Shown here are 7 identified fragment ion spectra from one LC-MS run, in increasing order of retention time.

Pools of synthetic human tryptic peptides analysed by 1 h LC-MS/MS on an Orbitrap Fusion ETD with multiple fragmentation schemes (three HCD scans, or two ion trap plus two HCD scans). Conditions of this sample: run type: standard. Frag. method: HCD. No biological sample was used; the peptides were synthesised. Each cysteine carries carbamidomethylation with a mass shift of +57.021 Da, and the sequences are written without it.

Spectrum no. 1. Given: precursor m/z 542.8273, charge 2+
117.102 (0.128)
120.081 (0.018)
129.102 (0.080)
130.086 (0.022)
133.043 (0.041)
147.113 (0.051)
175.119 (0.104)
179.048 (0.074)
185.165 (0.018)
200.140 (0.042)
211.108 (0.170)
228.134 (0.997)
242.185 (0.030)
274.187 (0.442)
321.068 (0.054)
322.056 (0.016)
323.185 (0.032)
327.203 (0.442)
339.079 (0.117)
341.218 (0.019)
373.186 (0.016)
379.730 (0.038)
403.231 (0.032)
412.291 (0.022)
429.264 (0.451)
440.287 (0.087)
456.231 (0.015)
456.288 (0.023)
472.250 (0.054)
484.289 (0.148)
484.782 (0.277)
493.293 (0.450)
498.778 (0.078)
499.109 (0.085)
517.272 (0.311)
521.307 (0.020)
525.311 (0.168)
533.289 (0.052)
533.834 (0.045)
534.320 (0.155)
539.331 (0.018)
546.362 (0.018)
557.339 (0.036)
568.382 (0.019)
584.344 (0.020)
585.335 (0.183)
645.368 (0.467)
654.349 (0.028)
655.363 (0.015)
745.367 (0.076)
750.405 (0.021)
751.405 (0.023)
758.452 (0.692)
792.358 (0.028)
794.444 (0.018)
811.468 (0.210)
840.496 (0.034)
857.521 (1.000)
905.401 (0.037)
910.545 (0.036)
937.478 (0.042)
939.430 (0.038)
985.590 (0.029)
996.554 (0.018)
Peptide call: VQVLKNEVR - confident
Formula: C47H85N15O14 | Share of listed intensity explained: 79% | Order not fixed by the main ion series: none
Explained peaks:
117.102 (0.128) ?
120.081 (0.018) ?
129.102 (0.080) ?
130.086 (0.022) ?
133.043 (0.041) ?
147.113 (0.051) ?
175.119 (0.104) y1
179.048 (0.074) ?
185.165 (0.018) ?
200.140 (0.042) a2
211.108 (0.170) b2-NH3
228.134 (0.997) b2
242.185 (0.030) internal LK
274.187 (0.442) y2
321.068 (0.054) ?
322.056 (0.016) ?
323.185 (0.032) y5²⁺
327.203 (0.442) b3
339.079 (0.117) ?
341.218 (0.019) internal QVL
373.186 (0.016) ?
379.730 (0.038) y6²⁺
403.231 (0.032) y3
412.291 (0.022) a4
429.264 (0.451) y7²⁺
440.287 (0.087) b4
456.231 (0.015) ?
456.288 (0.023) ?
472.250 (0.054) ?
484.289 (0.148) y8-H2O²⁺
484.782 (0.277) y8-NH3²⁺
493.293 (0.450) y8²⁺
498.778 (0.078) ?
499.109 (0.085) ?
517.272 (0.311) y4
521.307 (0.020) ?
525.311 (0.168) ?
533.289 (0.052) ?
533.834 (0.045) ?
534.320 (0.155) parent-NH3²⁺
539.331 (0.018) ?
546.362 (0.018) ?
557.339 (0.036) ?
568.382 (0.019) b5
584.344 (0.020) ?
585.335 (0.183) ?
645.368 (0.467) y5
654.349 (0.028) ?
655.363 (0.015) ?
745.367 (0.076) ?
750.405 (0.021) ?
751.405 (0.023) ?
758.452 (0.692) y6
792.358 (0.028) ?
794.444 (0.018) b7-NH3
811.468 (0.210) b7
840.496 (0.034) y7-NH3
857.521 (1.000) y7
905.401 (0.037) ?
910.545 (0.036) b8
937.478 (0.042) ?
939.430 (0.038) ?
985.590 (0.029) ?
996.554 (0.018) ?

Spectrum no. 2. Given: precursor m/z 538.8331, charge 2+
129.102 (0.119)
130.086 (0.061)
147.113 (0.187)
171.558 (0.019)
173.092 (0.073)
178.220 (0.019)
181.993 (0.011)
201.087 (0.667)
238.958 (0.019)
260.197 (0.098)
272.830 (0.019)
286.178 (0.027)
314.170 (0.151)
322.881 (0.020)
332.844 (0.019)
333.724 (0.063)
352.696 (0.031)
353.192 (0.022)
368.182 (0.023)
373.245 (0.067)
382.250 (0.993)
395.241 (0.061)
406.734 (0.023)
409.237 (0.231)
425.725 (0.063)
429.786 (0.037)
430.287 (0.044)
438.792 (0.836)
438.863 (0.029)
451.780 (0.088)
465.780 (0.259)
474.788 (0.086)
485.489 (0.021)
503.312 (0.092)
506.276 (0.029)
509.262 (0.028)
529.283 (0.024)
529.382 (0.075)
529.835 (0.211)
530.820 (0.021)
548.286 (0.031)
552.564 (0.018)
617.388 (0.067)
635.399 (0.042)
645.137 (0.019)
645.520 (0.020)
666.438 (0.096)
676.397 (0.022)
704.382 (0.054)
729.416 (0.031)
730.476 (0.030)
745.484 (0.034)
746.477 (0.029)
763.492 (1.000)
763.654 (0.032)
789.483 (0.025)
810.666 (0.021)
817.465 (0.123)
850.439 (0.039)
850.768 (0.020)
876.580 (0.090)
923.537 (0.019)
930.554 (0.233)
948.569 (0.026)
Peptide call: AELPHRIIK - confident
Formula: C49H85N15O12 | Share of listed intensity explained: 80% | Order not fixed by the main ion series: none
Explained peaks:
129.102 (0.119) y1-H2O
130.086 (0.061) y1-NH3
147.113 (0.187) y1
171.558 (0.019) ?
173.092 (0.073) a2
178.220 (0.019) ?
181.993 (0.011) ?
201.087 (0.667) b2
238.958 (0.019) ?
260.197 (0.098) y2
272.830 (0.019) ?
286.178 (0.027) a3
314.170 (0.151) b3
322.881 (0.020) ?
332.844 (0.019) ?
333.724 (0.063) y5²⁺
352.696 (0.031) b6²⁺
353.192 (0.022) ?
368.182 (0.023) ?
373.245 (0.067) ?
382.250 (0.993) y6²⁺
395.241 (0.061) ?
406.734 (0.023) ?
409.237 (0.231) b7²⁺
425.725 (0.063) ?
429.786 (0.037) ?
430.287 (0.044) ?
438.792 (0.836) y7²⁺
438.863 (0.029) ?
451.780 (0.088) ?
465.780 (0.259) b8²⁺
474.788 (0.086) ?
485.489 (0.021) ?
503.312 (0.092) y8²⁺
506.276 (0.029) ?
509.262 (0.028) ?
529.283 (0.024) ?
529.382 (0.075) y4
529.835 (0.211) ?
530.820 (0.021) ?
548.286 (0.031) b5
552.564 (0.018) ?
617.388 (0.067) internal PHRII
635.399 (0.042) ?
645.137 (0.019) ?
645.520 (0.020) ?
666.438 (0.096) y5
676.397 (0.022) ?
704.382 (0.054) b6
729.416 (0.031) ?
730.476 (0.030) ?
745.484 (0.034) ?
746.477 (0.029) ?
763.492 (1.000) y6
763.654 (0.032) ?
789.483 (0.025) ?
810.666 (0.021) ?
817.465 (0.123) b7
850.439 (0.039) ?
850.768 (0.020) ?
876.580 (0.090) y7
923.537 (0.019) ?
930.554 (0.233) b8
948.569 (0.026) ?

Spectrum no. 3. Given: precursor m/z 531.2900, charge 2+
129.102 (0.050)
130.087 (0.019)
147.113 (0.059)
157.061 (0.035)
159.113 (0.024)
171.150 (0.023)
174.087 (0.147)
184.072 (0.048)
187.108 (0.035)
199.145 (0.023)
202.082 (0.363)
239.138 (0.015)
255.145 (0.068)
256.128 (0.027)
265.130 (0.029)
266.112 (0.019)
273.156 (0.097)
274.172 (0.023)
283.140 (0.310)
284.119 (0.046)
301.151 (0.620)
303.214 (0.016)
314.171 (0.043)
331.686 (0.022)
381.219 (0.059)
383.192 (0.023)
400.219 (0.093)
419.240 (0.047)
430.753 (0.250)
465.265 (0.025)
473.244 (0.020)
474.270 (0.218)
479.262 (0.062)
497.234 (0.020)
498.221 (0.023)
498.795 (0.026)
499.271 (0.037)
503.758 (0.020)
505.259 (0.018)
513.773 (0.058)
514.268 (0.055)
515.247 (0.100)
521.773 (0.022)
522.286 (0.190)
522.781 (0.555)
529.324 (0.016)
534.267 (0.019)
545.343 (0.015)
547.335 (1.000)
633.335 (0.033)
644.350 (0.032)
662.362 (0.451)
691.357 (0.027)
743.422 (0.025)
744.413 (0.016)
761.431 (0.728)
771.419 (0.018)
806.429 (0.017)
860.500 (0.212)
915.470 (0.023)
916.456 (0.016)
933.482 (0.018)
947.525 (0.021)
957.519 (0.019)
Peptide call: NSVVDPFRK - confident
Formula: C47H76N14O14 | Share of listed intensity explained: 88% | Order not fixed by the main ion series: P6-F7
Explained peaks:
129.102 (0.050) y1-H2O
130.087 (0.019) y1-NH3
147.113 (0.059) y1
157.061 (0.035) ?
159.113 (0.024) internal SV-CO
171.150 (0.023) internal VV-CO
174.087 (0.147) a2
184.072 (0.048) b2-H2O
187.108 (0.035) internal SV
199.145 (0.023) internal VV
202.082 (0.363) b2
239.138 (0.015) ?
255.145 (0.068) ?
256.128 (0.027) ?
265.130 (0.029) ?
266.112 (0.019) ?
273.156 (0.097) a3
274.172 (0.023) y4²⁺
283.140 (0.310) b3-H2O
284.119 (0.046) ?
301.151 (0.620) b3
303.214 (0.016) y2
314.171 (0.043) internal VVD
331.686 (0.022) y5²⁺
381.219 (0.059) y6²⁺
383.192 (0.023) b4-NH3
400.219 (0.093) b4
419.240 (0.047) ?
430.753 (0.250) y7²⁺
465.265 (0.025) y8-H2O²⁺
473.244 (0.020) ?
474.270 (0.218) y8²⁺
479.262 (0.062) ?
497.234 (0.020) b5-H2O
498.221 (0.023) b5-NH3
498.795 (0.026) ?
499.271 (0.037) ?
503.758 (0.020) ?
505.259 (0.018) ?
513.773 (0.058) ?
514.268 (0.055) ?
515.247 (0.100) b5
521.773 (0.022) ?
522.286 (0.190) parent-H2O²⁺
522.781 (0.555) parent-NH3²⁺
529.324 (0.016) y4-H2O
534.267 (0.019) ?
545.343 (0.015) ?
547.335 (1.000) y4
633.335 (0.033) ?
644.350 (0.032) y5-H2O
662.362 (0.451) y5
691.357 (0.027) ?
743.422 (0.025) y6-H2O
744.413 (0.016) ?
761.431 (0.728) y6
771.419 (0.018) ?
806.429 (0.017) ?
860.500 (0.212) y7
915.470 (0.023) b8
916.456 (0.016) ?
933.482 (0.018) ?
947.525 (0.021) y8
957.519 (0.019) ?

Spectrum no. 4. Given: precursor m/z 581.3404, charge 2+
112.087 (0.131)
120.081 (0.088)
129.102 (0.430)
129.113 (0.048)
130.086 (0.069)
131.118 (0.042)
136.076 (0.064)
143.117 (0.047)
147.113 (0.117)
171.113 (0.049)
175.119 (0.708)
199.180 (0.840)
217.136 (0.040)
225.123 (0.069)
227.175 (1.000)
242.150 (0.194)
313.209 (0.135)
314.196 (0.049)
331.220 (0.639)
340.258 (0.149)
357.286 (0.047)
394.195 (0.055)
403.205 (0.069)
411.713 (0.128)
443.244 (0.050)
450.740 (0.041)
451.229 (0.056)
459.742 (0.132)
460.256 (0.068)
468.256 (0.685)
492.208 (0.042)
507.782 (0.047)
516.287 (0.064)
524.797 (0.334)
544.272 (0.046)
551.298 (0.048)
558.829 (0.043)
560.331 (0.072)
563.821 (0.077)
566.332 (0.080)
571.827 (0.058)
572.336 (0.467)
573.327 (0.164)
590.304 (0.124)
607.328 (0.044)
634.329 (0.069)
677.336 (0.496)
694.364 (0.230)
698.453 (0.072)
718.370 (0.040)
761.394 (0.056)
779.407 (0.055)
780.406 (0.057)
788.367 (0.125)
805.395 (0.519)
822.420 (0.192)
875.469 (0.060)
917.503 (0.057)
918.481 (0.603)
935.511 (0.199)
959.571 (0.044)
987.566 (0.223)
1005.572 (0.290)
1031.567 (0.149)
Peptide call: LLLQSFERR - confident
Formula: C52H88N16O14 | Share of listed intensity explained: 77% | Order not fixed by the main ion series: none
Explained peaks:
112.087 (0.131) imm. R-NH3
120.081 (0.088) imm. F
129.102 (0.430) ?
129.113 (0.048) imm. R
130.086 (0.069) ?
131.118 (0.042) ?
136.076 (0.064) ?
143.117 (0.047) ?
147.113 (0.117) ?
171.113 (0.049) ?
175.119 (0.708) y1
199.180 (0.840) a2
217.136 (0.040) ?
225.123 (0.069) ?
227.175 (1.000) b2
242.150 (0.194) internal LQ
313.209 (0.135) y2-H2O
314.196 (0.049) y2-NH3
331.220 (0.639) y2
340.258 (0.149) b3
357.286 (0.047) ?
394.195 (0.055) ?
403.205 (0.069) y6-NH3²⁺
411.713 (0.128) y6²⁺
443.244 (0.050) ?
450.740 (0.041) ?
451.229 (0.056) ?
459.742 (0.132) y7-NH3²⁺
460.256 (0.068) y3
468.256 (0.685) y7²⁺
492.208 (0.042) internal QSFE
507.782 (0.047) ?
516.287 (0.064) y8-NH3²⁺
524.797 (0.334) y8²⁺
544.272 (0.046) ?
551.298 (0.048) ?
558.829 (0.043) ?
560.331 (0.072) ?
563.821 (0.077) ?
566.332 (0.080) ?
571.827 (0.058) ?
572.336 (0.467) parent-H2O²⁺
573.327 (0.164) ?
590.304 (0.124) y4-NH3
607.328 (0.044) y4
634.329 (0.069) ?
677.336 (0.496) y5-NH3
694.364 (0.230) y5
698.453 (0.072) ?
718.370 (0.040) ?
761.394 (0.056) ?
779.407 (0.055) ?
780.406 (0.057) ?
788.367 (0.125) ?
805.395 (0.519) y6-NH3
822.420 (0.192) y6
875.469 (0.060) ?
917.503 (0.057) y7-H2O
918.481 (0.603) y7-NH3
935.511 (0.199) y7
959.571 (0.044) a8
987.566 (0.223) b8
1005.572 (0.290) ?
1031.567 (0.149) y8-NH3

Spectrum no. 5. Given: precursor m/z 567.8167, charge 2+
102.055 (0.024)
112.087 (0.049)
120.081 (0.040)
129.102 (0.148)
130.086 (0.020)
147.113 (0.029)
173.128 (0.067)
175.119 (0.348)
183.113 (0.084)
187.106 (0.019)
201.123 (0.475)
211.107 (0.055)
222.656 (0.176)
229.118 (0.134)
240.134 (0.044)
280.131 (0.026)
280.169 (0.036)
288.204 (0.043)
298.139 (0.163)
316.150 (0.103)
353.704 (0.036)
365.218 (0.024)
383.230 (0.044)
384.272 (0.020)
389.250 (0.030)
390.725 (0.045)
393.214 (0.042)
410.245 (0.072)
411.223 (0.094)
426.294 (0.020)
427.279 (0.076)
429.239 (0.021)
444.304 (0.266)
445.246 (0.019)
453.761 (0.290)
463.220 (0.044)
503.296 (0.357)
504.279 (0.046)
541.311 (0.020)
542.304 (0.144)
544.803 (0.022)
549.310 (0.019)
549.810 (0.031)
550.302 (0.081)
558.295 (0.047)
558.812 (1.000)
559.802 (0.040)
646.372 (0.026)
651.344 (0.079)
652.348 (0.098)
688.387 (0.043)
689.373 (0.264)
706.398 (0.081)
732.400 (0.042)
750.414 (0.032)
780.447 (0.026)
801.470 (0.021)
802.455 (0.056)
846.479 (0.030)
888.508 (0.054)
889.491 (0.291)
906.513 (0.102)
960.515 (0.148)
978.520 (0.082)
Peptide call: EVSLFDLRR - probable
Formula: C50H83N15O15 | Share of listed intensity explained: 76% | Order not fixed by the main ion series: L7-R8
Explained peaks:
102.055 (0.024) a1
112.087 (0.049) imm. R-NH3
120.081 (0.040) imm. F
129.102 (0.148) ?
130.086 (0.020) ?
147.113 (0.029) ?
173.128 (0.067) ?
175.119 (0.348) y1
183.113 (0.084) ?
187.106 (0.019) internal VS
201.123 (0.475) a2
211.107 (0.055) b2-H2O
222.656 (0.176) ?
229.118 (0.134) b2
240.134 (0.044) ?
280.131 (0.026) ?
280.169 (0.036) y4²⁺
288.204 (0.043) ?
298.139 (0.163) b3-H2O
316.150 (0.103) b3
353.704 (0.036) y5²⁺
365.218 (0.024) ?
383.230 (0.044) ?
384.272 (0.020) ?
389.250 (0.030) ?
390.725 (0.045) ?
393.214 (0.042) ?
410.245 (0.072) y6²⁺
411.223 (0.094) b4-H2O
426.294 (0.020) y3-H2O
427.279 (0.076) y3-NH3
429.239 (0.021) ?
444.304 (0.266) y3
445.246 (0.019) y7-NH3²⁺
453.761 (0.290) y7²⁺
463.220 (0.044) internal SLFD
503.296 (0.357) y8²⁺
504.279 (0.046) ?
541.311 (0.020) ?
542.304 (0.144) y4-NH3
544.803 (0.022) ?
549.310 (0.019) ?
549.810 (0.031) ?
550.302 (0.081) ?
558.295 (0.047) b5-H2O
558.812 (1.000) parent-H2O²⁺
559.802 (0.040) ?
646.372 (0.026) ?
651.344 (0.079) ?
652.348 (0.098) ?
688.387 (0.043) y5-H2O
689.373 (0.264) y5-NH3
706.398 (0.081) y5
732.400 (0.042) ?
750.414 (0.032) ?
780.447 (0.026) ?
801.470 (0.021) y6-H2O
802.455 (0.056) y6-NH3
846.479 (0.030) ?
888.508 (0.054) y7-H2O
889.491 (0.291) y7-NH3
906.513 (0.102) y7
960.515 (0.148) b8
978.520 (0.082) ?

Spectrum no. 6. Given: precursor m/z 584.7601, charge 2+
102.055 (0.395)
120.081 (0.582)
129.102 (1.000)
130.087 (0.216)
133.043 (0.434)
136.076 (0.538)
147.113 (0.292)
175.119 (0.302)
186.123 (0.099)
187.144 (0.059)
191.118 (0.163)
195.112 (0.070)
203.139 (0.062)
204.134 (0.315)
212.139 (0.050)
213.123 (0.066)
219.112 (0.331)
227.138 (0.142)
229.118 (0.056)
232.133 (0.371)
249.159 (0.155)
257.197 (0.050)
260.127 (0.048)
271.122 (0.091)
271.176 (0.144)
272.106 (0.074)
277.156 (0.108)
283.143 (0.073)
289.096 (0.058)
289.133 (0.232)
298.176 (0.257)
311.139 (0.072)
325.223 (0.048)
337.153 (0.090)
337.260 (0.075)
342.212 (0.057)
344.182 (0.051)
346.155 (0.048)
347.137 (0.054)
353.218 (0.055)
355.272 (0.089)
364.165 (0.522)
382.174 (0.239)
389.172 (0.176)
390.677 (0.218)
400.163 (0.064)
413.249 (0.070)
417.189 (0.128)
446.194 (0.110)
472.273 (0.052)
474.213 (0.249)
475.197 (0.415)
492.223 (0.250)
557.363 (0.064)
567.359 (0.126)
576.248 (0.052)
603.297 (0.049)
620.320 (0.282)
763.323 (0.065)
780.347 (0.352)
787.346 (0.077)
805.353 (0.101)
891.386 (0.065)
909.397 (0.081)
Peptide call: PYKCQQCGK - probable
Formula: C48H77N15O15S2 | Share of listed intensity explained: 42% | Order not fixed by the main ion series: P1-Q5
Explained peaks:
102.055 (0.395) ?
120.081 (0.582) ?
129.102 (1.000) y1-H2O
130.087 (0.216) y1-NH3
133.043 (0.434) imm. C(cam)
136.076 (0.538) imm. Y
147.113 (0.292) y1
175.119 (0.302) ?
186.123 (0.099) y2-H2O
187.144 (0.059) ?
191.118 (0.163) ?
195.112 (0.070) ?
203.139 (0.062) ?
204.134 (0.315) y2
212.139 (0.050) ?
213.123 (0.066) ?
219.112 (0.331) ?
227.138 (0.142) ?
229.118 (0.056) ?
232.133 (0.371) ?
249.159 (0.155) ?
257.197 (0.050) ?
260.127 (0.048) ?
271.122 (0.091) ?
271.176 (0.144) ?
272.106 (0.074) ?
277.156 (0.108) ?
283.143 (0.073) ?
289.096 (0.058) ?
289.133 (0.232) ?
298.176 (0.257) ?
311.139 (0.072) ?
325.223 (0.048) ?
337.153 (0.090) ?
337.260 (0.075) ?
342.212 (0.057) ?
344.182 (0.051) ?
346.155 (0.048) y3-H2O
347.137 (0.054) y3-NH3
353.218 (0.055) ?
355.272 (0.089) ?
364.165 (0.522) y3
382.174 (0.239) ?
389.172 (0.176) ?
390.677 (0.218) ?
400.163 (0.064) ?
413.249 (0.070) ?
417.189 (0.128) internal KCQ
446.194 (0.110) y7-NH3²⁺
472.273 (0.052) ?
474.213 (0.249) y4-H2O
475.197 (0.415) y4-NH3
492.223 (0.250) y4
557.363 (0.064) ?
567.359 (0.126) ?
576.248 (0.052) parent-NH3²⁺
603.297 (0.049) ?
620.320 (0.282) ?
763.323 (0.065) ?
780.347 (0.352) ?
787.346 (0.077) ?
805.353 (0.101) ?
891.386 (0.065) y7-NH3
909.397 (0.081) ?

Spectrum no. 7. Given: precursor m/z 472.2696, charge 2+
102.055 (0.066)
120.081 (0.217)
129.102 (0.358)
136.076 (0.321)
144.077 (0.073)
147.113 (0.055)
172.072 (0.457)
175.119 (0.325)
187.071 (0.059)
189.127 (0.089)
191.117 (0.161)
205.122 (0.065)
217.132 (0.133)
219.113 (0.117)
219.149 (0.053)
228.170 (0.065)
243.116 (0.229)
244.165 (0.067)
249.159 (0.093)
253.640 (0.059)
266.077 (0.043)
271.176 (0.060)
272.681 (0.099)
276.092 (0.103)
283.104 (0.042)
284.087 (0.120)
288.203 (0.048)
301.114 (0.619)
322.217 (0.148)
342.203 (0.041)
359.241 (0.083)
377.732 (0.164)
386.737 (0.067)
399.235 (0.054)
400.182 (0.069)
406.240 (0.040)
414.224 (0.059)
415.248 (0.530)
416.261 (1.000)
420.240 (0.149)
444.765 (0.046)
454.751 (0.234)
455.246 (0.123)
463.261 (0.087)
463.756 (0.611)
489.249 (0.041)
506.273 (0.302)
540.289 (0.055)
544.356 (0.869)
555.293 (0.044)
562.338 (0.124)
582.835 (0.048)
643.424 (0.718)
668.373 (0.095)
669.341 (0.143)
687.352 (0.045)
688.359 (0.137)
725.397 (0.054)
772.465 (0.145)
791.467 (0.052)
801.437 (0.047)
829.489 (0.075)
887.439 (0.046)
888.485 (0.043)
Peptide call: NGEVKGALR - confident
Formula: C39H70N14O13 | Share of listed intensity explained: 62% | Order not fixed by the main ion series: none
Explained peaks:
102.055 (0.066) imm. E
120.081 (0.217) ?
129.102 (0.358) ?
136.076 (0.321) ?
144.077 (0.073) a2
147.113 (0.055) ?
172.072 (0.457) b2
175.119 (0.325) y1
187.071 (0.059) internal GE
189.127 (0.089) ?
191.117 (0.161) ?
205.122 (0.065) ?
217.132 (0.133) ?
219.113 (0.117) ?
219.149 (0.053) ?
228.170 (0.065) internal VK
243.116 (0.229) ?
244.165 (0.067) ?
249.159 (0.093) ?
253.640 (0.059) ?
266.077 (0.043) ?
271.176 (0.060) y2-NH3
272.681 (0.099) y5²⁺
276.092 (0.103) ?
283.104 (0.042) b3-H2O
284.087 (0.120) b3-NH3
288.203 (0.048) y2
301.114 (0.619) b3
322.217 (0.148) y6²⁺
342.203 (0.041) ?
359.241 (0.083) y3
377.732 (0.164) y7-H2O²⁺
386.737 (0.067) y7²⁺
399.235 (0.054) y4-NH3
400.182 (0.069) b4
406.240 (0.040) y8-H2O²⁺
414.224 (0.059) ?
415.248 (0.530) y8²⁺
416.261 (1.000) y4
420.240 (0.149) ?
444.765 (0.046) ?
454.751 (0.234) ?
455.246 (0.123) ?
463.261 (0.087) parent-H2O²⁺
463.756 (0.611) parent-NH3²⁺
489.249 (0.041) ?
506.273 (0.302) ?
540.289 (0.055) ?
544.356 (0.869) y5
555.293 (0.044) ?
562.338 (0.124) ?
582.835 (0.048) ?
643.424 (0.718) y6
668.373 (0.095) ?
669.341 (0.143) ?
687.352 (0.045) ?
688.359 (0.137) ?
725.397 (0.054) ?
772.465 (0.145) y7
791.467 (0.052) ?
801.437 (0.047) ?
829.489 (0.075) y8
887.439 (0.046) ?
888.485 (0.043) ?